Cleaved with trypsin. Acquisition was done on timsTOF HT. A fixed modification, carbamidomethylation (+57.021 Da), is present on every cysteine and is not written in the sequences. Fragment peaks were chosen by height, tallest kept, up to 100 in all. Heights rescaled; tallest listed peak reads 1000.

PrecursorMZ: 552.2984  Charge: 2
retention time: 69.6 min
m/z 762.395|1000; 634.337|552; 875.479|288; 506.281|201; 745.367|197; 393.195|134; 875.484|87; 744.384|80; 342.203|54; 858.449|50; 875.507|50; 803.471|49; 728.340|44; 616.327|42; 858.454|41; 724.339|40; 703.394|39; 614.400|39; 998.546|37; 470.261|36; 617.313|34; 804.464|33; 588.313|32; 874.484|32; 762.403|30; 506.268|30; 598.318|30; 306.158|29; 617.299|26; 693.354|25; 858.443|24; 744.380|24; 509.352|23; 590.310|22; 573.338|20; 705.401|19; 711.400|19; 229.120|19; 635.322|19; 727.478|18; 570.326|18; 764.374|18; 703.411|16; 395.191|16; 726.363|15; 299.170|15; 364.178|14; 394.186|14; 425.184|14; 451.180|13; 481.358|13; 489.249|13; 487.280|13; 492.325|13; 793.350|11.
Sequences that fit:
* DLIQQLSMR (99%)
Elemental formula: C46H82N14O15S
Monoisotopic mass: 1102.5805 Da
Backbone bonds with an ion: 6 of 8
Neutral mass: 1102.582 Da
Peak assignments: y6 (762.395); y5 (634.337); y7 (875.479); y4 (506.281); y6-NH3 (745.367); y3 (393.195); b3 (342.203); y7-NH3 (858.449); y5-H2O (616.327); b4 (470.261); y5-NH3 (617.313); b5 (598.318); y2 (306.158); y6-H2O (744.380); b6 (711.400); b2 (229.120); a5 (570.326); y4-NH3 (489.249)